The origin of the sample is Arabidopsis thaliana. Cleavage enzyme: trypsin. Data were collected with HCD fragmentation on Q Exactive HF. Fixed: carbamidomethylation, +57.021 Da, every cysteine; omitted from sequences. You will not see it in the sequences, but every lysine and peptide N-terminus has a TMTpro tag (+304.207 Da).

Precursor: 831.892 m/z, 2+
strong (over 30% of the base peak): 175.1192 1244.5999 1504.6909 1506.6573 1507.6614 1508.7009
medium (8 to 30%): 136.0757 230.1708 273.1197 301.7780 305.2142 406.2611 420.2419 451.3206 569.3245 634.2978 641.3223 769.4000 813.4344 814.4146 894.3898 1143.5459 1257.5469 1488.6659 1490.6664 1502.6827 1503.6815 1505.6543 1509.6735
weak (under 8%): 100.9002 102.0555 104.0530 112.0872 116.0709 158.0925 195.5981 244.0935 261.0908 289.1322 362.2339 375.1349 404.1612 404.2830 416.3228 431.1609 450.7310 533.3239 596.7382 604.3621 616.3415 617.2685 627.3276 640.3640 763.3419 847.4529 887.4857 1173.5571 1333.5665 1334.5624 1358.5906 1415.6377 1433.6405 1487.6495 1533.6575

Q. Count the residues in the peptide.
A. Peptide length = 11 residues.

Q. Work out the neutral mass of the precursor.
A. 1661.769 Da, obtained as 2 × (m/z − 1.00728).

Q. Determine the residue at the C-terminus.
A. Arginine, R.

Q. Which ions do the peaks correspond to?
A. y1+ (175.1192), y5+ (634.2978), y6+ (763.3419), y7+ (894.3898), y10+ (1257.5469), b1+ (406.2611), b2+ (569.3245), b3+ (640.3640), b4+ (769.4000), b7+ (1143.5459), b10+ (1488.6659), y1-NH3+ (158.0925), y2-NH3+ (273.1197), y3-NH3+ (404.1612), y5-NH3+ (617.2685), internal MEN (375.1349), Imm-E (102.0555), Imm-M (104.0530), Imm-R-NH3 (112.0872), Imm-Y (136.0757), intact tag (305.2142)

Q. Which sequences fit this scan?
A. TYAEMENVMDR (confident)

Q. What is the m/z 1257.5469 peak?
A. The peak at m/z 1257.5469 is assigned to y10+, which represents the last 10 residues (YAEMENVMDR), charge 1+.